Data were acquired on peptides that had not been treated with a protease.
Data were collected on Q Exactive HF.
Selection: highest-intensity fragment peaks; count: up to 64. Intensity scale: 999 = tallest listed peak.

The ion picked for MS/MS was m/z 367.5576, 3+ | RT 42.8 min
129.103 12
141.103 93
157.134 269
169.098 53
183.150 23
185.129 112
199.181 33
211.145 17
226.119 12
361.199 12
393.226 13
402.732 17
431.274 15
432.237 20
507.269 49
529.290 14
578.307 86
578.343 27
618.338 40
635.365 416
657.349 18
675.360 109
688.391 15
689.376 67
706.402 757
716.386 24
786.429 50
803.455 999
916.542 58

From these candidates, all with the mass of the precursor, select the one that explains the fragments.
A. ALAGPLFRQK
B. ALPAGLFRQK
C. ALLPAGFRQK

(C)
Ion matches (b and y): 4 for A, 4 for B and 7 for C.

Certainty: 99%
Assigned peaks: 803.455 y7+ | 706.402 y6+ | 635.365 y5+ | 157.134 a2+ | 185.129 b2+ | 141.103 PA-CO internal | 689.376 y6-NH3+ | 916.542 y8+ | 169.098 PA internal | 786.429 y7-NH3+ | 618.338 y5-NH3+ | 578.343 y4+ | 183.150 LP-CO internal | 432.237 FRQ internal | 657.349 PAGFRQ internal | 211.145 LP internal | 431.274 y3+ | 529.290 PAGFR internal | 226.119 PAG internal | 361.199 GFR internal | 129.103 y1-H2O+